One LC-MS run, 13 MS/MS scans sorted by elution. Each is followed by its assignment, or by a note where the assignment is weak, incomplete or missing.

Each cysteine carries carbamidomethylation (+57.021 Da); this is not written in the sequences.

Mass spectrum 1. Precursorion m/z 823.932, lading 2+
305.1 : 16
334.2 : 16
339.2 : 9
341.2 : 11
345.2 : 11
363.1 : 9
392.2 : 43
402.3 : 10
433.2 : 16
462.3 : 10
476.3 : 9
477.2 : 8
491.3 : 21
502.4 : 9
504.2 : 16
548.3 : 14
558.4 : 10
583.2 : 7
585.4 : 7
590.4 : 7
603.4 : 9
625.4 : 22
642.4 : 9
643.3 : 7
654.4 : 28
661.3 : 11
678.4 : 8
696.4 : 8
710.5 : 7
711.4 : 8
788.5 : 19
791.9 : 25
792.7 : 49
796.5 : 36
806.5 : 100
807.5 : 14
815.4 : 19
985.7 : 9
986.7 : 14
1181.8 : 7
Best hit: LM(+15.99)AGGSEGLSGLRPSAK (highly likely)
Labelled peaks: [(654.4, "y6-17"), (305.1, "y3"), (558.4, "y5"), (402.3, "y4"), (985.7, "y10"), (711.4, "y7-17"), (710.5, "y7-18")]

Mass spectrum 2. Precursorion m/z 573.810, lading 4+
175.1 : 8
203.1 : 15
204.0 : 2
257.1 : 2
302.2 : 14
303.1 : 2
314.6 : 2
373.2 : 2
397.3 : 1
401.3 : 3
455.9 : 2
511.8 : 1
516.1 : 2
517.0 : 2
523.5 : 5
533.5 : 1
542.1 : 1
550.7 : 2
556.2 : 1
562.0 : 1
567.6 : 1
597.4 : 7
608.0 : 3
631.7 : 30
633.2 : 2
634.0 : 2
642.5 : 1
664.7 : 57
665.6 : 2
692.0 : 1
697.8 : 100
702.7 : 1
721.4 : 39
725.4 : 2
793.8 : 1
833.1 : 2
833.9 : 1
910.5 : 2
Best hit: MAVVARPESSAPSVGQQSIHLK (almost certain)
Labelled peaks: [(697.8, "y20^3"), (664.7, "y19^3"), (721.4, "y21^3"), (631.7, "y18^3"), (203.1, "b2"), (302.2, "b3"), (175.1, "a2"), (523.5, "y15^3"), (401.3, "b4"), (608.0, "y17^3"), (373.2, "a4"), (910.5, "y8"), (833.1, "y16^2"), (455.9, "y8^2")]

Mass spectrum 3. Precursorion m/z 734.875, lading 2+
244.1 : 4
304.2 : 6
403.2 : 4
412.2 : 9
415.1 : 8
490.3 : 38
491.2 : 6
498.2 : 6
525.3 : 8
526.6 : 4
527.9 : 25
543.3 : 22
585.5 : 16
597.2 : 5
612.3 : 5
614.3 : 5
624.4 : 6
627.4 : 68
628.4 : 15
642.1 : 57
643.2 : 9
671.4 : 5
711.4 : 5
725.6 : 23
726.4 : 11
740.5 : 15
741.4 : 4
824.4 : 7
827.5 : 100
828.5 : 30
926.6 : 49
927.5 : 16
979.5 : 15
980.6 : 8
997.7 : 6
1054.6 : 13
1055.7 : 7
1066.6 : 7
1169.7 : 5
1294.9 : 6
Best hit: ADLDGAVSIHSVER (almost certain)
Labelled peaks: [(827.5, "y7"), (627.4, "y5"), (642.1, "y12^2"), (926.6, "y8"), (490.3, "y4"), (828.5, "y7 13C"), (527.9, "y10^2"), (725.6, "parent-18^2"), (543.3, "b6"), (585.5, "y11^2"), (927.5, "y8 13C"), (979.5, "b10"), (628.4, "y5 13C"), (740.5, "y6"), (1054.6, "y10"), (415.1, "b4"), (525.3, "b6-18"), (824.4, "b9-18"), (1055.7, "y10 13C"), (1066.6, "b11"), (1294.9, "b13"), (491.2, "y4 13C"), (304.2, "y2"), (997.7, "y9"), (624.4, "b7-18"), (1169.7, "y11"), (614.3, "a7"), (711.4, "b8-18"), (403.2, "y3"), (741.4, "y6 13C")]

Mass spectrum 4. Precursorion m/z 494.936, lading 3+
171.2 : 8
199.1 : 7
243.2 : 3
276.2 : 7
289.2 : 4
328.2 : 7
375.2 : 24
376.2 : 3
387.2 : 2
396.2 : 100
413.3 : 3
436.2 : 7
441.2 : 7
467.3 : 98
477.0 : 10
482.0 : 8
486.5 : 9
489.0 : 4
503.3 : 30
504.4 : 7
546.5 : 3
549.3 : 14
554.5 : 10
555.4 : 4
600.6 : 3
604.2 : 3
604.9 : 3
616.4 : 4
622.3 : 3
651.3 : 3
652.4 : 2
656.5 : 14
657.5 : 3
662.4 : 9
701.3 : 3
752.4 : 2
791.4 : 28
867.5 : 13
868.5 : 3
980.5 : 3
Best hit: GITHLETDIQVTR (almost certain)
Labelled peaks: [(503.3, "y4"), (375.2, "y3"), (867.5, "b8"), (554.5, "b10^2"), (171.2, "b2"), (276.2, "y2"), (489.0, "parent-18^3"), (616.4, "y5"), (651.3, "b6"), (868.5, "b8 13C"), (980.5, "b9"), (376.2, "y3 13C"), (752.4, "b7")]

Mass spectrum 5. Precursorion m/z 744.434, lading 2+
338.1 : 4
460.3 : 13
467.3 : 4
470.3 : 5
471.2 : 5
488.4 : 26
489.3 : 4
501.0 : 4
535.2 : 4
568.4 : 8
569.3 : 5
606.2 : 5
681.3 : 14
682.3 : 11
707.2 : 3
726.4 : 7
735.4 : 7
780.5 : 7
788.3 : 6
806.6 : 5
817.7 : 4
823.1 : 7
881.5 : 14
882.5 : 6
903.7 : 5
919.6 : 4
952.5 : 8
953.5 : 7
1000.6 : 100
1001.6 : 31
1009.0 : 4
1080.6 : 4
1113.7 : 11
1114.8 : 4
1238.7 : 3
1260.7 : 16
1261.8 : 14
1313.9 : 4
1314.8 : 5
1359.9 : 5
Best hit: KVFLPSGGSLVIDR (highly likely)
Labelled peaks: [(1000.6, "y10"), (1001.6, "y10 13C"), (488.4, "b4"), (1260.7, "y12"), (1261.8, "y12 13C"), (460.3, "a4"), (1113.7, "y11"), (568.4, "b5-17"), (735.4, "parent-18^2"), (1359.9, "y13"), (471.2, "b4-17"), (903.7, "y9"), (470.3, "b4-18"), (1313.9, "b13"), (1114.8, "y11 13C"), (489.3, "b4 13C"), (501.0, "y10^2")]

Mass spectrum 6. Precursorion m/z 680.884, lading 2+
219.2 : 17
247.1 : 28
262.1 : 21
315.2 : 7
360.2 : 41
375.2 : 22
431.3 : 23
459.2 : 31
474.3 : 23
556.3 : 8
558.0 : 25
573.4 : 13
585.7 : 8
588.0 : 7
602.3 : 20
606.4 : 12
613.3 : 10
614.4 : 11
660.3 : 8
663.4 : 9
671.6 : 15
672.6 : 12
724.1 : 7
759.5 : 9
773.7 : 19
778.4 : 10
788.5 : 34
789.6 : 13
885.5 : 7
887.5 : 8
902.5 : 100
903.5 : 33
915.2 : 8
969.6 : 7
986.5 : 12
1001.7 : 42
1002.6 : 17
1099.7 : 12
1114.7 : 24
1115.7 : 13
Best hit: FVLVNGEQVISR (almost certain)
Labelled peaks: [(902.5, "y8"), (1001.7, "y9"), (360.2, "b3"), (788.5, "y7"), (903.5, "y8 13C"), (459.2, "b4"), (247.1, "b2"), (558.0, "y10^2"), (1114.7, "y10"), (474.3, "y4"), (431.3, "a4"), (375.2, "y3"), (262.1, "y2"), (602.3, "y5"), (1002.6, "y9 13C"), (219.2, "a2"), (1115.7, "y10 13C"), (573.4, "b5"), (789.6, "y7 13C"), (986.5, "b9"), (1099.7, "b10"), (613.3, "b6-17"), (759.5, "b7"), (556.3, "b5-17"), (887.5, "b8"), (969.6, "b9-17"), (885.5, "y8-17")]

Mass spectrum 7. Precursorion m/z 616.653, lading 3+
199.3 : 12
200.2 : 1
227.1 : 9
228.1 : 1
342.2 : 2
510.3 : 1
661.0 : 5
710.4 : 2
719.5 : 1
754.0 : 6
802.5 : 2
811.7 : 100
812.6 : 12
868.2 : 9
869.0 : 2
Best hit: IIDSVMIELDGTDNKGK (highly likely)
Labelled peaks: [(811.7, "y15^2"), (199.3, "a2"), (227.1, "b2"), (868.2, "y16^2"), (754.0, "y14^2"), (661.0, "y12^2"), (342.2, "b3")]

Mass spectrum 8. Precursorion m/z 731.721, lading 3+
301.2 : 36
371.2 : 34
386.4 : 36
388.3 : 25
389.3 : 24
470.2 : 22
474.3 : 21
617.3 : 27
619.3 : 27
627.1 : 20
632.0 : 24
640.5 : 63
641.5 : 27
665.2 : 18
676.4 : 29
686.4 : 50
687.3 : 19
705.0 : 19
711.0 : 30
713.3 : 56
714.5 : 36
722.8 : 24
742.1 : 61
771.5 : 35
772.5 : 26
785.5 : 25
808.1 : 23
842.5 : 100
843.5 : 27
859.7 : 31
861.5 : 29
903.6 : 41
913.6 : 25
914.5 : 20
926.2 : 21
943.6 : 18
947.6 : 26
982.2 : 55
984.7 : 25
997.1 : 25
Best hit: MVASSGANLHAAVAAGVNALSGPK (highly likely)
Labelled peaks: [(842.5, "y9"), (982.2, "y22^2"), (686.4, "y7"), (301.2, "y3"), (859.7, "y19^2"), (676.4, "b15^2"), (843.5, "y9 13C"), (388.3, "y4"), (913.6, "y10"), (785.5, "y8"), (984.7, "y11"), (705.0, "b16^2"), (687.3, "y7 13C")]

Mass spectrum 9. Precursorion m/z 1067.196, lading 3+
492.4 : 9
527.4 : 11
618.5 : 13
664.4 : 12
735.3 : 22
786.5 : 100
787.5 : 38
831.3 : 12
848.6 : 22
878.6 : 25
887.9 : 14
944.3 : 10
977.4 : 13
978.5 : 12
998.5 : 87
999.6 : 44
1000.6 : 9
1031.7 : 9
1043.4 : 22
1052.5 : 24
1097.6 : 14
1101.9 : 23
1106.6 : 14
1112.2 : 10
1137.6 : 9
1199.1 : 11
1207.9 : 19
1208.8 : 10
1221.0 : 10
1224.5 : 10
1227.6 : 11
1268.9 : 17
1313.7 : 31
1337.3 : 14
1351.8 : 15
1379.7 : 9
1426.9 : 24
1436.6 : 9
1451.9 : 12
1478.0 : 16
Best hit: VGAAVEHALEESWGHSLLSEVPDPAKEDAR (almost certain)
Labelled peaks: [(786.5, "y7"), (998.5, "y9"), (999.6, "y9 13C"), (1313.7, "y12"), (878.6, "b17-18^2"), (1426.9, "y13"), (1101.9, "b21^2"), (848.6, "b9"), (1207.9, "b23^2"), (1268.9, "y23^2"), (1478.0, "b28^2 or y27-18^2"), (1097.6, "y10"), (1337.3, "y24^2"), (887.9, "b17^2"), (1106.6, "b11"), (618.5, "y5"), (831.3, "b16^2"), (664.4, "b7"), (527.4, "b6"), (944.3, "b18^2"), (1112.2, "y20^2"), (1379.7, "b13"), (1436.6, "b14")]

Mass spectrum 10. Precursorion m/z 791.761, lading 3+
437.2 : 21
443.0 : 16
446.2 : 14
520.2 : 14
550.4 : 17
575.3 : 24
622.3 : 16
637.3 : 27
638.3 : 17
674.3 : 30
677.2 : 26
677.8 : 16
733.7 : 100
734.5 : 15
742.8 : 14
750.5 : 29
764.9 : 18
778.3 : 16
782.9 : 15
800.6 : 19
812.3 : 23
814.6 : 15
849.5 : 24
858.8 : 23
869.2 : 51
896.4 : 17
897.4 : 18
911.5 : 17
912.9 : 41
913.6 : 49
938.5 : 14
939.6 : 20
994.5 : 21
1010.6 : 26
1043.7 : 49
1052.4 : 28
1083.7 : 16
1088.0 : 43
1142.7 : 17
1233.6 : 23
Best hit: ISADYSDGVLSLTIPVAEAAKPR (highly likely)
Labelled peaks: [(733.7, "y14^2"), (869.2, "y17^2"), (912.9, "y18^2"), (637.3, "b6"), (677.2, "y13^2"), (994.5, "y19^2"), (550.4, "b5"), (782.9, "y15^2"), (938.5, "y9")]

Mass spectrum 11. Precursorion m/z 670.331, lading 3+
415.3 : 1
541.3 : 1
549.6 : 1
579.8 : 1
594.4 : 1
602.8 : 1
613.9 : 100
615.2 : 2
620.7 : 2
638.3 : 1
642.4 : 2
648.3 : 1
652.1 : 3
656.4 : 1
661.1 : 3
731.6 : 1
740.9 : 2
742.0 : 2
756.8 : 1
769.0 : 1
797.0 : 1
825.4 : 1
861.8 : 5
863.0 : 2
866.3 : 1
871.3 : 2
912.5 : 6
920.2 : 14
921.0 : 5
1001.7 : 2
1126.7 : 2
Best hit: VAPGGDATQDLEALMDHLR (highly likely)
Labelled peaks: [(920.2, "y17^2"), (912.5, "b10"), (861.8, "b17^2"), (661.1, "b14-18^2")]

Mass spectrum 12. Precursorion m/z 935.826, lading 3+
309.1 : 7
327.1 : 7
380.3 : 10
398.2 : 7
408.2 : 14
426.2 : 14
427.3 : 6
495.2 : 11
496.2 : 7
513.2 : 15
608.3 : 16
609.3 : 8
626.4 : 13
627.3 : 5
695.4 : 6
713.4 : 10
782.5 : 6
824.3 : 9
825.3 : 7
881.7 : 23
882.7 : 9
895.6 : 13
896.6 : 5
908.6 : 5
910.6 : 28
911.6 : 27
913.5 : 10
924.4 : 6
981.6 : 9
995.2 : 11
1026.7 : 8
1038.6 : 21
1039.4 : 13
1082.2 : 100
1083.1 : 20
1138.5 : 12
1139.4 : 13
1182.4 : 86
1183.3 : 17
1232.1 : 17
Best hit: EGGTVSLSSLLDEAEQHAAPNIALAAIK (about even)
Labelled peaks: [(910.6, "y9"), (881.7, "y17^2"), (1038.6, "y20^2"), (513.2, "b6-18"), (426.2, "b5-18"), (626.4, "b7-18"), (1138.5, "y22^2"), (713.4, "b8-18"), (824.3, "y16^2"), (981.6, "y10"), (1026.7, "b11-18"), (327.1, "b4-18"), (627.3, "b7-18 13C")]

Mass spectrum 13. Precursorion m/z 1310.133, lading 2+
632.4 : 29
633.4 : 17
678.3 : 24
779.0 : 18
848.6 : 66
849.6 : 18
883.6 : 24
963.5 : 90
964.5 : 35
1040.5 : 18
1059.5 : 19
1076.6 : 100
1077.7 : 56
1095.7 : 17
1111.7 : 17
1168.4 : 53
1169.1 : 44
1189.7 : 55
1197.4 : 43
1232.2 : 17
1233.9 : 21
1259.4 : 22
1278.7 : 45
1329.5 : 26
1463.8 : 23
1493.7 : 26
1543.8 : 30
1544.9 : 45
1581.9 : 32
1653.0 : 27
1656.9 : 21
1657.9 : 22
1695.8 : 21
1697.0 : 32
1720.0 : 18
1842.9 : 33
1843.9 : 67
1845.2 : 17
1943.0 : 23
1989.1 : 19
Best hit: GVAGPPQAVFDEFDILDTDDIQTR (highly likely)
Labelled peaks: [(1076.6, "y9"), (963.5, "y8"), (848.6, "y7 or y14^2"), (1077.7, "y9 13C"), (1189.7, "y10"), (1168.4, "y20^2"), (964.5, "y8 13C"), (1842.9, "y15"), (1543.8, "b15"), (632.4, "y5"), (678.3, "b8"), (1657.9, "b16 13C"), (1656.9, "b16"), (1695.8, "y14"), (1059.5, "y9-17"), (1232.2, "y22^2")]

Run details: The sample was sourced from Cutibacterium granulosum DSM 20700. Enzyme: trypsin. Acquisition details: instrument Orbitrap Fusion Lumos, fragmentation CID. The fragment scans are low resolution (about ±0.5 m/z).